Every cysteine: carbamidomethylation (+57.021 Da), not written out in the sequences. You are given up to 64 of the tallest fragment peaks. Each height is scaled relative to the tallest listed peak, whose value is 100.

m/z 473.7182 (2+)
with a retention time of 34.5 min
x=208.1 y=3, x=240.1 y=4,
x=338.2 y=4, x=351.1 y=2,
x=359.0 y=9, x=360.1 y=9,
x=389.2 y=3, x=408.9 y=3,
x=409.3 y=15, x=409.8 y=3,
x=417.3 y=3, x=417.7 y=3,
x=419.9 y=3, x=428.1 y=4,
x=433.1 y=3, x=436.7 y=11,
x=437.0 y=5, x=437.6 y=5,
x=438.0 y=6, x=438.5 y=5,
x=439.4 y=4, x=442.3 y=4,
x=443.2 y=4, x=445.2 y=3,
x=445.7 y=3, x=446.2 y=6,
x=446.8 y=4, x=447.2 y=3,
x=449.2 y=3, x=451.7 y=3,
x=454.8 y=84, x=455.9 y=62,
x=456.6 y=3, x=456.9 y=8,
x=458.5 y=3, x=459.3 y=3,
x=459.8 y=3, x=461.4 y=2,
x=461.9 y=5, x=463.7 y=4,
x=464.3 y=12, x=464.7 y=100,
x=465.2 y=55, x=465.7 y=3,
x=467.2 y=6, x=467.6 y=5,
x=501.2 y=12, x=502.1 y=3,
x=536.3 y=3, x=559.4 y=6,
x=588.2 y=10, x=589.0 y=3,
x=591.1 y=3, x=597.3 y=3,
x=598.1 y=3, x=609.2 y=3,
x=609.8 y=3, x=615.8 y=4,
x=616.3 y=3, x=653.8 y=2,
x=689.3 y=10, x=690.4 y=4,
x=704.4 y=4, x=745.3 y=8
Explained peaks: 338.2 y(2) +YR; 501.2 y(3) +Y; 588.2 y(4) +S; 689.3 y(5) +T; 409.3 y(6)²⁺ +Q; 359.0 b(3) +(+42.01)-SQT; 446.2 b(4) +S; 609.2 b(5) +Y; 240.1 b(2)-H2O; 464.7 parent-H2O²⁺; 502.1 y(3) 13C; 690.4 y(5) 13C
Peptide call: (+42.01)-SQTSYYR
Conf.: high, 98%
Alternatives: none close
Mods: acetylation on the N-terminus
Molecular formula: C41H59N11O15
Precursor mass error: +2.8 ppm
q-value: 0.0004

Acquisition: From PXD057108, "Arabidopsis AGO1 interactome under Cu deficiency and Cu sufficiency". Sample from Arabidopsis thaliana. Enzyme: trypsin. Tandem mass spectra were obtained on Orbitrap Fusion by means of CID fragmentation. Fragments were measured at unit resolution, so match them within 0.5 m/z.